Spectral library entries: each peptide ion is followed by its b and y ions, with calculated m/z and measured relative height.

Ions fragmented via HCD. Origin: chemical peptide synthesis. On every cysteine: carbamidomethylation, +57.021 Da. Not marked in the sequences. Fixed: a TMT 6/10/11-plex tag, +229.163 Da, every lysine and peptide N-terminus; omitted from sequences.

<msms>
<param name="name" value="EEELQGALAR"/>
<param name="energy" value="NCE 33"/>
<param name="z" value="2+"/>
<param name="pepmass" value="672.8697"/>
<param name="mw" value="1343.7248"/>
<productMz>175.12 246.16 359.21 430.28 487.30 488.26 615.36 617.30 728.44 730.38 857.48 858.44 915.46 986.53 1099.58 1170.62</productMz>
<intensity>81 8 27 4 15 23 15 42 27 27 31 27 31 100 35 38</intensity>
<ion>"y_1" "y_2" "b_1" "y_4" "y_5" "b_2" "y_6" "b_3" "y_7" "b_4" "y_8" "b_5" "b_6" "y_9" "b_8" "b_9"</ion>
</msms>

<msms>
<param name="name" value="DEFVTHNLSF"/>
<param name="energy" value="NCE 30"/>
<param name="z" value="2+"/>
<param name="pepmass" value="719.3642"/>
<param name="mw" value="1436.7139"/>
<productMz>253.12 345.20 474.24 479.75 480.25 536.77 593.31 617.30 621.31 636.82 718.35 720.38 821.42 958.48</productMz>
<intensity>2 3 2 26 12 100 38 3 5 19 2 14 18 3</intensity>
<ion>"y_2" "b_1" "b_2" "b_6++" "y_4" "b_7++" "b_8++" "y_5" "b_3" "b_9++" "y_6" "b_4" "b_5" "b_6"</ion>
</msms>

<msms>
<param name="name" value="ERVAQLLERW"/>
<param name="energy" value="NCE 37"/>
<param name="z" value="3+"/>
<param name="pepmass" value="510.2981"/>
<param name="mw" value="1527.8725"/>
<productMz>205.10 258.16 307.69 343.21 361.20 407.24 463.78 490.24 520.33 584.85 603.32 685.42 716.41 813.48 844.47 915.50 926.56 1014.57</productMz>
<intensity>35 42 18 12 35 95 93 39 68 95 100 30 86 36 47 38 28 24</intensity>
<ion>"y_1" "b_2++" "b_3++" "b_4++" "y_2" "b_5++" "b_6++" "y_3" "b_7++" "b_8++" "y_4" "b_4" "y_5" "b_5" "y_6" "y_7" "b_6" "y_8"</ion>
</msms>

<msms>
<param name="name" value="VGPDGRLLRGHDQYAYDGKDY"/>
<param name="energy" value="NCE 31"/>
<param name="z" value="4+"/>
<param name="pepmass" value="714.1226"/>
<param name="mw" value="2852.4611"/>
<productMz>501.62 598.34 711.39 715.03 752.72</productMz>
<intensity>28 64 8 12 100</intensity>
<ion>"b_12+++" "b_4" "y_4" "b_17+++" "y_17+++"</ion>
</msms>

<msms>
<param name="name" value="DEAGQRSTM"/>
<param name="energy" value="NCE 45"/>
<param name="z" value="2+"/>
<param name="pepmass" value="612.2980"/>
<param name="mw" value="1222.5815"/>
<productMz>150.06 345.20 443.73 474.24 487.25 494.24 537.77 545.28 602.30 622.30 679.32 730.36 750.36 879.40</productMz>
<intensity>31 89 31 100 8 11 10 81 82 9 13 51 41 60</intensity>
<ion>"y_1" "b_1" "b_6++" "b_2" "b_7++" "y_4" "b_8++" "b_3" "b_4" "y_5" "y_6" "b_5" "y_7" "y_8"</ion>
</msms>

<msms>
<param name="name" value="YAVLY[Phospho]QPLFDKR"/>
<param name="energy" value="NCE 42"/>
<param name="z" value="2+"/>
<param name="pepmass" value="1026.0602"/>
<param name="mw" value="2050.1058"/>
<productMz>175.12 393.23 464.27 502.81 532.38 563.34 647.40 676.42 794.47 919.45 1004.61 1047.51</productMz>
<intensity>17 57 85 2 100 61 7 34 4 9 12 9</intensity>
<ion>"y_1" "b_1" "b_2" "y_6++" "y_2" "b_3" "y_3" "b_4" "y_4" "b_5" "y_6" "b_6"</ion>
</msms>

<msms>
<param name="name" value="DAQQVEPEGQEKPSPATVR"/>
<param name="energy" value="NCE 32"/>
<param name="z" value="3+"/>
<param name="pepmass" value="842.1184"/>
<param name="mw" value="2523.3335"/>
<productMz>175.12 274.19 345.20 375.24 416.23 542.84 543.32 544.29 607.36 630.36 671.39 672.35 699.90 727.41 764.42 771.42 812.95 877.47 899.47 900.46 927.00 948.00 991.03 991.52 997.52 1055.06 1075.56 1084.67 1090.58 1126.08 1126.56 1175.62 1213.71 1311.64 1398.79 1440.68 1624.89 1753.93</productMz>
<intensity>38 4 29 3 16 39 26 25 7 3 6 40 43 43 2 29 100 18 42 76 11 1 7 14 1 4 4 5 12 5 16 12 3 2 3 5 8 2</intensity>
<ion>"y_1" "y_2" "b_1" "y_3" "b_2" "y_8++" "y_5" "b_3" "y_9++" "y_6" "y_10++" "b_4" "y_11++" "y_7" "y_12++" "b_5" "y_13++" "y_14++" "b_12++" "b_6" "y_15++" "b_13++" "y_16++" "b_14++" "b_7" "y_17++" "b_16++" "y_8" "y_18++" "b_17++" "b_8" "b_18++" "y_9" "b_10" "y_11" "b_11" "y_13" "y_14"</ion>
</msms>

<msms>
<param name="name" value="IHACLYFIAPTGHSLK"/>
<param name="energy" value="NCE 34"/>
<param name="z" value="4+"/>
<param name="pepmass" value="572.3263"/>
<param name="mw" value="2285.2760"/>
<productMz>240.66 276.18 343.25 356.19 357.23 376.28 385.74 412.74 436.26 480.31 484.79 489.36 494.27 520.31 551.35 567.80 576.39 576.85 624.34 650.38 659.86 711.38 713.45 731.92 770.47 788.46 824.47 871.52 968.57 987.53 1039.61</productMz>
<intensity>20 11 9 95 8 38 9 59 6 17 100 25 46 76 20 26 44 25 4 29 4 20 6 24 9 9 13 7 20 9 5</intensity>
<ion>"b_2++" "b_3++" "b_1" "b_4++" "y_4++" "y_1" "y_5++" "b_5++" "y_6++" "b_2" "y_7++" "y_2" "b_6++" "y_8++" "b_3" "b_7++" "y_3" "y_9++" "b_8++" "y_10++" "b_9++" "b_4" "y_4" "y_11++" "y_5" "y_12++" "b_5" "y_6" "y_7" "b_6" "y_8"</ion>
</msms>

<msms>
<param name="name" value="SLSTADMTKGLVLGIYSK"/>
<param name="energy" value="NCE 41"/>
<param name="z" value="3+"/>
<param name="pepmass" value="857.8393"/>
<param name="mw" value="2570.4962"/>
<productMz>317.20 376.28 430.29 463.31 517.32 618.37 626.37 689.40 697.39 725.90 739.46 782.44 796.48 804.43 831.98 884.54 888.52 909.56 917.03 935.47 973.57 1008.63 1036.52</productMz>
<intensity>82 79 46 68 39 28 81 10 29 67 14 89 58 100 48 14 13 48 34 27 12 18 14</intensity>
<ion>"b_1" "y_1" "b_2" "y_2" "b_3" "b_4" "y_3" "b_5" "b_9++" "b_10++" "y_4" "b_11++" "y_5" "b_6" "b_12++" "y_12++" "b_13++" "y_6" "b_14++" "b_7" "b_15++" "y_7" "b_8"</ion>
</msms>

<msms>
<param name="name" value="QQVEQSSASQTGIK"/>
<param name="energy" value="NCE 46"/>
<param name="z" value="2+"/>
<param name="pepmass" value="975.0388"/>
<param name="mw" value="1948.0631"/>
<productMz>358.23 376.28 486.29 489.36 546.38 585.36 647.43 714.40 775.49 842.46 862.52 929.49 933.56 1016.52 1087.56 1107.62 1174.59</productMz>
<intensity>100 51 96 8 20 32 12 31 3 15 4 6 2 4 3 1 1</intensity>
<ion>"b_1" "y_1" "b_2" "y_2" "y_3" "b_3" "y_4" "b_4" "y_5" "b_5" "y_6" "b_6" "y_7" "b_7" "b_8" "y_9" "b_9"</ion>
</msms>